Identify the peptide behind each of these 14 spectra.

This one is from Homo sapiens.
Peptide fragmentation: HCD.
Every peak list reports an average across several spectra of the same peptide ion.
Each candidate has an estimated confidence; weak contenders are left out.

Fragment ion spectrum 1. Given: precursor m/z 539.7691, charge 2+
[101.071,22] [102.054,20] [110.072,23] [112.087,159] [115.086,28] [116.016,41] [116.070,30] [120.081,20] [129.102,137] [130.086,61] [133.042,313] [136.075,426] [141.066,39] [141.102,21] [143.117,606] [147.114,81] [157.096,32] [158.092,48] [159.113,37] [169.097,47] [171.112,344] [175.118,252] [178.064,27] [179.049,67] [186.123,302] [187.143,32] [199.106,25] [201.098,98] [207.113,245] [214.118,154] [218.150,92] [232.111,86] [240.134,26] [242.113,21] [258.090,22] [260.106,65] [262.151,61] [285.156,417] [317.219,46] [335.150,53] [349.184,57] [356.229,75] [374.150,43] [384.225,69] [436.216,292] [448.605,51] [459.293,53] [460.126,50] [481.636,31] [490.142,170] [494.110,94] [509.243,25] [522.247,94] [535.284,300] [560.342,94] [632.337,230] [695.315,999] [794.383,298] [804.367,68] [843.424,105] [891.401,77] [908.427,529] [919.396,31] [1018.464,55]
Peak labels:
- y1, 175.118
- y2, 262.151
- y3, 349.184
- y4, 436.216
- y5, 535.284
- y6, 695.315
- y7, 794.383
- y8, 908.427
- b2, 171.112
- b3, 285.156
- b4, 384.225
- y1-NH3, 158.092
- y8-NH3, 891.401
- a2, 143.117
- a4, 356.229
- int(VN-CO), 186.123
- int(VN), 214.118
- int(VC(cam)-CO), 232.111
- int(VC(cam)), 260.106
- int(NVC(cam)), 374.150
- imm(R-NH3), 112.087
- imm(C(cam)), 133.042
Interpretation: AVNVC(cam)VSSSR (99%)
Calculated mass: 1077.5237 Da
Cleavages seen: 8 of 9
Order not shown by the fragments: A1-V2

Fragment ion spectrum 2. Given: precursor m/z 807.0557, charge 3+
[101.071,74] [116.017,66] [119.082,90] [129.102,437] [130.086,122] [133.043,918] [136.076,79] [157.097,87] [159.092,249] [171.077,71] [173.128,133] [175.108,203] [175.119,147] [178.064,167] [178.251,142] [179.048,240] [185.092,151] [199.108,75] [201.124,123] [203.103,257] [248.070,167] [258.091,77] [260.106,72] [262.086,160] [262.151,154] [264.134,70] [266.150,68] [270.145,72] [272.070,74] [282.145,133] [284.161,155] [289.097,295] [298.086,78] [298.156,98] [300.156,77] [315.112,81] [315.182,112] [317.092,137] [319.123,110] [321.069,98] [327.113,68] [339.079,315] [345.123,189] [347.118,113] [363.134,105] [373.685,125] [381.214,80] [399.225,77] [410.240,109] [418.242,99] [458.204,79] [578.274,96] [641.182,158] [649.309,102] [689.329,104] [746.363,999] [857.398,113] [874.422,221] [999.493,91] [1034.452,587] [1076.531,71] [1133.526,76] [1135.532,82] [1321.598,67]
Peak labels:
- y1, 175.119
- y2, 262.151
- y4, 418.242
- y5, 578.274
- y6, 649.309
- y7, 746.363
- y7++, 373.685
- y8, 874.422
- y9, 1034.452
- y10, 1133.526
- y12, 1321.598
- b2, 201.124
- b6, 689.329
- b10, 999.493
- y8-NH3, 857.398
- b3-H2O, 284.161
- a2, 173.128
- int(AC(cam)G), 289.097
- int(PVGGV), 410.240
- imm(Q), 101.071
- imm(C(cam)), 133.043
Interpretation: ISTVC(cam)QPVGGVSTVC(cam)QPAC(cam)GVSR (99%)
Calculated mass: 2418.1454 Da
Cleavages seen: 13 of 22
Order not shown by the fragments: I1-S2, T3-Q6, P7-G10, S12-T13, G20-V21

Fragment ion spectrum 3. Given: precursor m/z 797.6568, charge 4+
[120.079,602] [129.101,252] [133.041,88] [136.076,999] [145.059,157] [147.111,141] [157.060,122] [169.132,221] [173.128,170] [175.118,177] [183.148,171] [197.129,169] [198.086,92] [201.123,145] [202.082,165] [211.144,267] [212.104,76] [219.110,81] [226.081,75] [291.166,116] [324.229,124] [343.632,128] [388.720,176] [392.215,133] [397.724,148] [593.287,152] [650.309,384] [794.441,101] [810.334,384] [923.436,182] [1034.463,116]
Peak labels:
- y1, 147.111
- y3, 291.166
- y4, 392.215
- y7, 593.287
- y8, 650.309
- y9, 810.334
- y10, 923.436
- b2, 211.144
- b3, 324.229
- b8, 794.441
- y1-H2O, 129.101
- y11-NH3, 1034.463
- a2, 183.148
- int(GS), 145.059
- int(PV-CO), 169.132
- int(PV), 197.129
- int(GGS), 202.082
- int(AF), 219.110
- imm(F), 120.079
- imm(C(cam)), 133.041
Interpretation: PIIPSQSAASSAIAFQPVGTGGVQLC(cam)GGGSTGSK (90%)
Calculated mass: 3186.5979 Da
Cleavages seen: 10 of 33
Order not shown by the fragments: P1-I2, P4-A8, A9-Q24, G28-S30, G32-S33

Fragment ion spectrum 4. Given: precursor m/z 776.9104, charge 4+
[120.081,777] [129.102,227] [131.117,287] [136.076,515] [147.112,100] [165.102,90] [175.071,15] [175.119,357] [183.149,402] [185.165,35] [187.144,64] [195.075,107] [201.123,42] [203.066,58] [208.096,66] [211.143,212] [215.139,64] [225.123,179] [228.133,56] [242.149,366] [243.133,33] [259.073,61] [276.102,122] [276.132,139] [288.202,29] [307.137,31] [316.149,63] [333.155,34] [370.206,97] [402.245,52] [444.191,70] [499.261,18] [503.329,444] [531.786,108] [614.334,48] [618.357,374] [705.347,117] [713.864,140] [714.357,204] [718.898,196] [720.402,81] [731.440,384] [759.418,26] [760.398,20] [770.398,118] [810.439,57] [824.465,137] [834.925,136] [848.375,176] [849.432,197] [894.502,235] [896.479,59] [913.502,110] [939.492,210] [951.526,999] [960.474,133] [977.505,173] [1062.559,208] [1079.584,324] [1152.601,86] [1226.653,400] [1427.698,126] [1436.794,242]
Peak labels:
- y1, 175.119
- y4, 503.329
- y5, 618.357
- y6, 731.440
- y7, 894.502
- y8, 951.526
- y9, 1079.584
- y10, 1226.653
- y12, 1436.794
- y12++, 718.898
- y18+++, 720.402
- b2, 242.149
- b3, 370.206
- b12++, 713.864
- b13++, 770.398
- b14++, 834.925
- b25+++, 977.505
- y9-NH3, 1062.559
- y9-NH3++, 531.786
- b2-NH3, 225.123
- b12-NH3++, 705.347
- int(DS-CO), 175.071
- int(PI-CO), 183.149
- int(SL), 201.123
- int(DS), 203.066
- int(PI), 211.143
- int(LE-CO), 215.139
- int(IN), 228.133
- int(LE), 243.133
- int(QM(ox)), 276.102
- int(FQ), 276.132
- int(VDT), 316.149
- int(FQG), 333.155
- imm(F), 120.081
- imm(Y), 136.076
- b12++ iso1, 714.357
Interpretation: LQQM(ox)NVDTRPINLEPIFQGYIDSLKR (99%)
Calculated mass: 3103.6125 Da
Cleavages seen: 14 of 25
Order not shown by the fragments: L1-Q2, M4-T8, R9-N12, P15-I16, S23-K25

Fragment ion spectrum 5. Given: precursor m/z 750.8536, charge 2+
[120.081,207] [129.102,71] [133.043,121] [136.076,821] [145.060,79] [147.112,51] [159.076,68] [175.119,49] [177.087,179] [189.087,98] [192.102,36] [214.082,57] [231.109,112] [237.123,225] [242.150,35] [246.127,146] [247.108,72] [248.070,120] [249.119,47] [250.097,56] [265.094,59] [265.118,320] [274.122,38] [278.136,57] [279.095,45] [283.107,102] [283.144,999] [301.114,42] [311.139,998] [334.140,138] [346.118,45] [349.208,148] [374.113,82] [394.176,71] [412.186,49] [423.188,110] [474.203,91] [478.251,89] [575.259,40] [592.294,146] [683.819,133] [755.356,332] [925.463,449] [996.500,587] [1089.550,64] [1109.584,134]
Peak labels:
- y1, 147.112
- y3, 349.208
- y4, 478.251
- y5, 592.294
- y6, 755.356
- y8, 925.463
- y9, 996.500
- y10, 1109.584
- b2, 145.060
- y1-H2O, 129.102
- b3-H2O, 214.082
- b4-H2O, 374.113
- int(IAG), 242.150
- imm(C(cam)), 133.043
- imm(Y), 136.076
Interpretation: GSSC(cam)IAGIYNETTK (99%)
Calculated mass: 1499.6926 Da
Cleavages seen: 9 of 13
Order not shown by the fragments: G1-S2, S3-C4, G7-I8

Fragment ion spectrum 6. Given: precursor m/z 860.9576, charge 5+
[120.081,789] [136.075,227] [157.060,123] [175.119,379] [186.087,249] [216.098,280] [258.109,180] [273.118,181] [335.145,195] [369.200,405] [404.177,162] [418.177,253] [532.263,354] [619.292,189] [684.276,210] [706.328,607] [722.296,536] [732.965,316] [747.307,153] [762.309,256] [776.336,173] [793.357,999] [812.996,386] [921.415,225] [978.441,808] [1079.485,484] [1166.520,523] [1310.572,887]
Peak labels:
- y1, 175.119
- y3, 369.200
- y4, 532.263
- y5, 619.292
- y6, 706.328
- y7, 793.357
- y8, 921.415
- y9, 978.441
- y10, 1079.485
- y11, 1166.520
- y13, 1310.572
- b2, 216.098
- b9++, 418.177
- b22+++, 732.965
- y7-NH3, 776.336
- b3-H2O, 335.145
- int(QG), 186.087
- int(QE), 258.109
- int(SQG), 273.118
- int(QSST), 404.177
- imm(F), 120.081
- imm(Y), 136.075
Interpretation: SQHGSGSGHFC(cam)SQGQHGSTSGQSSTFDQEGSSTGQSSSYGHR (90%)
Calculated mass: 4299.7517 Da
Cleavages seen: 14 of 41
Order not shown by the fragments: S1-Q2, H3-H9, F10-Q22, S23-E29, G30-S31, G40-H41

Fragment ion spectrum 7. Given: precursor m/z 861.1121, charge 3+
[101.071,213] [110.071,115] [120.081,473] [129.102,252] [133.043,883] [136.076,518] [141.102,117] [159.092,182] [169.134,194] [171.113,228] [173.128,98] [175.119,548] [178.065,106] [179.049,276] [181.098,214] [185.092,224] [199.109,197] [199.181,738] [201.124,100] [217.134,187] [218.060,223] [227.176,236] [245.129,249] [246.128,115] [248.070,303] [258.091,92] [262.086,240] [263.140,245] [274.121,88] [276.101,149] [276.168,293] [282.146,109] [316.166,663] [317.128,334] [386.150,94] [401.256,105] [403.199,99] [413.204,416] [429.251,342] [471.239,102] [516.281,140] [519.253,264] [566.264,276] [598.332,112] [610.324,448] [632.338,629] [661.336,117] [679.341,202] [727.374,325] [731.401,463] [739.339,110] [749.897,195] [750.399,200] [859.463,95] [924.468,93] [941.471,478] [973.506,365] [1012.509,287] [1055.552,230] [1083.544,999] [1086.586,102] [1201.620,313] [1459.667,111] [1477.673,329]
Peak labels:
- y1, 175.119
- y2, 276.168
- y4, 519.253
- y5, 632.338
- y6, 731.401
- y7, 859.463
- y8, 973.506
- y9, 1086.586
- y10, 1201.620
- y13++, 749.897
- b5, 598.332
- b6, 727.374
- b8, 941.471
- b8++, 471.239
- b9, 1012.509
- b10, 1083.544
- a10, 1055.552
- int(PTVD), 413.204
- imm(Q), 101.071
- y13++ iso1, 750.399
Interpretation: DRLNVEVDAAPTVDLNQVLNETR (99%)
Calculated mass: 2580.3144 Da
Cleavages seen: 14 of 22
Order not shown by the fragments: D1-V5, V7-D8, P11-V13, N20-E21

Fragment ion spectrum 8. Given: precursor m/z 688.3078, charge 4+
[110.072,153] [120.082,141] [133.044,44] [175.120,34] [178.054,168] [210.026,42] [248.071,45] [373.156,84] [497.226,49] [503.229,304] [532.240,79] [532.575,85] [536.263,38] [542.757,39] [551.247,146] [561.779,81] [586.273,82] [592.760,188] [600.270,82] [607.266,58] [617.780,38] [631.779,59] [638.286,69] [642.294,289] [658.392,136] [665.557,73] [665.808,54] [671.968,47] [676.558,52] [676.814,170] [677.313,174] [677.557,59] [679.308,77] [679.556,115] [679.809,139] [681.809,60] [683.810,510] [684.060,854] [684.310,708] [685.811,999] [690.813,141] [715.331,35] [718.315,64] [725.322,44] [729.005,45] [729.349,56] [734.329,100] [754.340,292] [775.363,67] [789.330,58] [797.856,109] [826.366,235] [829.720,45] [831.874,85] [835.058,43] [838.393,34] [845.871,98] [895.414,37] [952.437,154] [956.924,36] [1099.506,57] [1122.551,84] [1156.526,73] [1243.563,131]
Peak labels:
- y1, 175.120
- y6, 607.266
- y11++, 592.760
- y12++, 642.294
- y13++, 685.811
- y14++, 754.340
- y14+++, 503.229
- y15++, 797.856
- y15+++, 532.240
- y16++, 826.366
- y16+++, 551.247
- y17+++, 600.270
- y19++, 956.924
- y19+++, 638.286
- y20+++, 671.968
- y24+++, 835.058
- b2, 248.071
- b7, 838.393
- b8, 895.414
- b9, 952.437
- b10, 1099.506
- b11, 1156.526
- b12, 1243.563
- b13++, 690.813
- b14++, 734.329
- b20+++, 715.331
- b13-H2O++, 681.809
- b14-H2O++, 725.322
- precursor-H2O++++, 683.810
- precursor-NH3++++, 684.060
- imm(H), 110.072
- imm(F), 120.082
- imm(C(cam)), 133.044
- y15+++ iso1, 532.575
- precursor-NH3++++ iso1, 684.310
Interpretation: SC(cam)YRGLTGGFGSHSVC(cam)GGFRAGSC(cam)GR (99%)
Calculated mass: 2749.2020 Da
Cleavages seen: 13 of 25
Order not shown by the fragments: S1-C2, Y3-L6, C16-R20, A21-G25

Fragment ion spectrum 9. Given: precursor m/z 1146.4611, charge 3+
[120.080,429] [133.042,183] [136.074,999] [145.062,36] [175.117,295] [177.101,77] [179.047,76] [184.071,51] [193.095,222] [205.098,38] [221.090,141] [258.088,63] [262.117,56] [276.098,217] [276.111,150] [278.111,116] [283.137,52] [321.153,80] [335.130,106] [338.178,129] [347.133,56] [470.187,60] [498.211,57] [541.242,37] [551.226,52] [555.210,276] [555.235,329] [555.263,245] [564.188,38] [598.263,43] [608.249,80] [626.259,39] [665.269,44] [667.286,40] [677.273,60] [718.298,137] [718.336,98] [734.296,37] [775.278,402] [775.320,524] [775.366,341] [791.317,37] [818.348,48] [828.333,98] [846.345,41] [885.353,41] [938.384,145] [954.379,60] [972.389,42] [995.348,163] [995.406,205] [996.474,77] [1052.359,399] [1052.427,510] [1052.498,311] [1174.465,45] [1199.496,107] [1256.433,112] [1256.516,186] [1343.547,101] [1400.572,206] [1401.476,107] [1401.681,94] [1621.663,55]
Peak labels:
- y1, 175.117
- y2, 338.178
- y3, 498.211
- y4, 555.235
- y5, 718.298
- y6, 775.320
- y7, 938.384
- y8, 995.406
- y9, 1052.427
- y10, 1199.496
- y11, 1256.516
- y12, 1343.547
- y13, 1400.572
- b10, 972.389
- y2-NH3, 321.153
- b7-H2O, 677.273
- b8-H2O, 734.296
- b9-H2O, 791.317
- b10-H2O, 954.379
- b12-H2O, 1174.465
- int(GS), 145.062
- int(GF-CO), 177.101
- int(GY-CO), 193.095
- int(GF), 205.098
- int(GY), 221.090
- int(GFG), 262.117
- int(GYG), 278.111
- int(GYGG), 335.130
- imm(F), 120.080
- imm(C(cam)), 133.042
- imm(Y), 136.074
Interpretation: LGSGC(cam)GYGGYGYGSGFGGYGYGSGFGGYGYGC(cam)YR (90%)
Calculated mass: 3436.3615 Da
Cleavages seen: 14 of 33
Order not shown by the fragments: L1-Y10, G11-Y21

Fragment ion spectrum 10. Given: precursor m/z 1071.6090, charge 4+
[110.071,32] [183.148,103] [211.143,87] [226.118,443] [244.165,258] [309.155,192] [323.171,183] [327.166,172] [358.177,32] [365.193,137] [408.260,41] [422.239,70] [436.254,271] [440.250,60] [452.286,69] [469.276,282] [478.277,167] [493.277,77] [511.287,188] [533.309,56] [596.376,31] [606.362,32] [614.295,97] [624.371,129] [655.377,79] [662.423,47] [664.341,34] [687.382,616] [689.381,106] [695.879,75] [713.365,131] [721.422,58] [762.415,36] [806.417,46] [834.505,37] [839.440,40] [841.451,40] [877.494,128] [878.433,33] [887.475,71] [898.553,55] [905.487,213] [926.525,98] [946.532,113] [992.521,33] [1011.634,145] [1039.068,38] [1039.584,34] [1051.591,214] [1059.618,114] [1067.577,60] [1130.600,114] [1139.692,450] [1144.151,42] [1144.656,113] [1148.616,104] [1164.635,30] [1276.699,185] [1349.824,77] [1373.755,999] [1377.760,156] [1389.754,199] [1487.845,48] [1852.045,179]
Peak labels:
- y2, 244.165
- y4, 469.276
- y6, 655.377
- y7, 841.451
- y9, 1051.591
- y11, 1276.699
- y12, 1373.755
- y12++, 687.382
- b3, 365.193
- b4, 478.277
- b8, 898.553
- b9, 1011.634
- b10, 1139.692
- b12, 1349.824
- b16, 1852.045
- b16++, 926.525
- b20++, 1144.151
- y16-H2O++, 877.494
- int(LP-CO), 183.148
- int(LP), 211.143
- int(QP), 226.118
- int(PQT-H2O), 309.155
- int(PQP), 323.171
- int(PQT), 327.166
- int(PLM(ox)), 358.177
- int(VPQP), 422.239
- int(PQPI), 436.254
- int(IPQT), 440.250
- int(PLLQ), 452.286
- int(PQTLA), 511.287
- int(PQPIP), 533.309
- int(PLM(ox)QQ), 614.295
- int(PQTLAL), 624.371
- int(PLPLLQ), 662.423
- int(PLM(ox)QQV), 713.365
- imm(H), 110.071
Interpretation: NLHLPLPLLQPLM(ox)QQVPQPIPQTLALPPQPLWSVPQPK (90%)
Calculated mass: 4282.4068 Da
Cleavages seen: 15 of 37
Order not shown by the fragments: N1-H3, P5-L8, P11-L12, M13-V16, P17-I20, P21-L26, P28-Q29, P30-L31, S33-V34, P35-Q36, P37-K38

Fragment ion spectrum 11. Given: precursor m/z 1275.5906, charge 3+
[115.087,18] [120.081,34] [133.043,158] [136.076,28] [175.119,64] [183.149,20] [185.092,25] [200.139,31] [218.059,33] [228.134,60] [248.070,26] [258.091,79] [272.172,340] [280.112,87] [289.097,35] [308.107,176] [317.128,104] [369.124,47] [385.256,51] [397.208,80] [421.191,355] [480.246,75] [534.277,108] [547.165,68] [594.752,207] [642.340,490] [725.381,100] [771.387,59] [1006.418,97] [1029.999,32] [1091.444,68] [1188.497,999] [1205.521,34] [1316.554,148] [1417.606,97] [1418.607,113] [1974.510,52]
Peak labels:
- y1, 175.119
- y2, 272.172
- y3, 385.256
- y5, 642.340
- y6, 771.387
- y8, 1091.444
- y9, 1188.497
- y9++, 594.752
- y10, 1316.554
- y11, 1417.606
- b2, 308.107
- b3, 421.191
- b4, 534.277
- b8-NH3, 1006.418
- a1, 133.043
- a2, 280.112
- int(LN-CO), 200.139
- int(LN), 228.134
- int(SC(cam)), 248.070
- int(PC(cam)), 258.091
- int(C(cam)Q), 289.097
- int(PGLE), 397.208
- int(PC(cam)C(cam)E), 547.165
- imm(F), 120.081
- y11 iso1, 1418.607
Interpretation: C(cam)FLLNSC(cam)QPTPGLETLNLTTFTQPC(cam)C(cam)EPC(cam)LPR (90%)
Calculated mass: 3823.7500 Da
Cleavages seen: 12 of 31
Order not shown by the fragments: C1-F2, N5-F21, P28-C29

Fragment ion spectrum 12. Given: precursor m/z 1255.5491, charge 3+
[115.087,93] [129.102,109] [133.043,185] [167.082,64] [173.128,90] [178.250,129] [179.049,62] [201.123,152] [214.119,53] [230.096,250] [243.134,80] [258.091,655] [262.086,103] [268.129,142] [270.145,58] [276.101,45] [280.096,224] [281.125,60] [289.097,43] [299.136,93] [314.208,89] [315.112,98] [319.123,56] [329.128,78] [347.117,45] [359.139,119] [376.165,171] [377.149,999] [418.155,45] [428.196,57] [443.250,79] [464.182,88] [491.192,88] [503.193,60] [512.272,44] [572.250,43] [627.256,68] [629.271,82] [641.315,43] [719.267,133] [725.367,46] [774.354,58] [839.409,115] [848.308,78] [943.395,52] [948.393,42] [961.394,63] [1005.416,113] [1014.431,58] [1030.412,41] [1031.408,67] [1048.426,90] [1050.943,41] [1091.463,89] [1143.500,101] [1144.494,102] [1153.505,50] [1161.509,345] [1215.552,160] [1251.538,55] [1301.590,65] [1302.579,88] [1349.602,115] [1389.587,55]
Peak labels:
- y2, 280.096
- y3, 377.149
- y4, 491.192
- y8, 948.393
- y9, 1005.416
- y11, 1215.552
- y21++, 1153.505
- y24++, 1302.579
- b2, 201.123
- b3, 314.208
- b4, 443.250
- b7, 774.354
- b9, 1048.426
- b10, 1161.509
- y2-H2O, 262.086
- y3-H2O, 359.139
- b5-H2O, 512.272
- b6-H2O, 641.315
- b9-H2O, 1030.412
- b9-NH3, 1031.408
- b10-H2O, 1143.500
- b10-NH3, 1144.494
- a2, 173.128
- int(PC(cam)-CO), 230.096
- int(LE), 243.134
- int(PC(cam)), 258.091
- int(PSN-H2O), 281.125
- int(PSN), 299.136
- int(GPC(cam)), 315.112
- int(PC(cam)A), 329.128
- int(C(cam)SK), 376.165
- int(IGPC(cam)), 428.196
- int(DC(cam)NL), 503.193
- int(PC(cam)LSN), 572.250
- int(PSNPC(cam)A), 627.256
- imm(C(cam)), 133.043
Interpretation: SLLESEDC(cam)NLPSNPC(cam)ATTNAC(cam)SKPIGPC(cam)LSNPC(cam)T (90%)
Calculated mass: 3763.6256 Da
Cleavages seen: 13 of 33
Order not shown by the fragments: S1-L2, S5-D7, C8-N9, P11-N13, P14-K23, P24-I25, P27-S30, C33-T34

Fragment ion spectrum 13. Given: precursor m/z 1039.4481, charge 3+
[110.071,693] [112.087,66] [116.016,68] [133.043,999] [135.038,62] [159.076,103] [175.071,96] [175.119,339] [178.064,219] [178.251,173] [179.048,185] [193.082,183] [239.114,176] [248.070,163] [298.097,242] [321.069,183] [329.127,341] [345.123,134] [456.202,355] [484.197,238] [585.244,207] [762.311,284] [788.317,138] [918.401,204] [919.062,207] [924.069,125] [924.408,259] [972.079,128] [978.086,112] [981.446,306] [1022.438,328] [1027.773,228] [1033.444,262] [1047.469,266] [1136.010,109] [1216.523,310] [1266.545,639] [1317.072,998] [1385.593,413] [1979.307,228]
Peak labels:
- y2, 193.082
- y9, 1047.469
- y19++, 1136.010
- y21++, 1266.545
- y22++, 1317.072
- y23++, 1385.593
- y23+++, 924.069
- b4, 484.197
- b5, 585.244
- b12++, 762.311
- y2-H2O, 175.071
- b3-H2O, 329.127
- a4, 456.202
- precursor-H2O+++, 1033.444
- int(AS), 159.076
- int(HT), 239.114
- int(SC(cam)), 248.070
- int(C(cam)H), 298.097
- int(C(cam)C(cam)), 321.069
- int(SC(cam)P), 345.123
- imm(H), 110.071
- imm(R-NH3), 112.087
- imm(C(cam)), 133.043
- y23+++ iso1, 924.408
Interpretation: VSC(cam)HTTC(cam)YRPTC(cam)VISSC(cam)PRPLC(cam)C(cam)ASS (90%)
Calculated mass: 3115.3225 Da
Cleavages seen: 7 of 25
Order not shown by the fragments: V1-C3, T6-C7, Y8-C12, V13-C17, P18-A24

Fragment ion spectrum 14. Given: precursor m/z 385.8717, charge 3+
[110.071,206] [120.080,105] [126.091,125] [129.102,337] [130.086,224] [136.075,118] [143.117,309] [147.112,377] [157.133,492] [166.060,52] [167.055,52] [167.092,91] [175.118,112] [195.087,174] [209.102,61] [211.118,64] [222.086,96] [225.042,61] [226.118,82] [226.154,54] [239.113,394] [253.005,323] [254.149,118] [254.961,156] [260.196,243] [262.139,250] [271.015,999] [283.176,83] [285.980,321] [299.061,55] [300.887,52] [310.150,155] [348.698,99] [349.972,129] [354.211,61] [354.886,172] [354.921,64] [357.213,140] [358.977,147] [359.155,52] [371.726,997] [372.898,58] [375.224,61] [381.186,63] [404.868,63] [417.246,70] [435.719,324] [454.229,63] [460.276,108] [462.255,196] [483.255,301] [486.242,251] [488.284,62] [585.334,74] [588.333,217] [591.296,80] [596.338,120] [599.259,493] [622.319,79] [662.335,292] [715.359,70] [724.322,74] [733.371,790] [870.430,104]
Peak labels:
- y1, 147.112
- y2, 262.139
- y3, 375.224
- y4, 462.255
- y5, 591.296
- y6, 662.335
- y7, 733.371
- y8, 870.430
- y8++, 435.719
- y9++, 486.242
- y1-H2O, 129.102
- y1-NH3, 130.086
- y3-H2O, 357.213
- y7-H2O, 715.359
- a2, 157.133
- int(THA), 310.150
- int(AAES), 359.155
- int(THAA), 381.186
- imm(H), 110.071
Interpretation: AITHAAESLDK (99%)
Calculated mass: 1154.5932 Da
Cleavages seen: 9 of 10
Order not shown by the fragments: A1-I2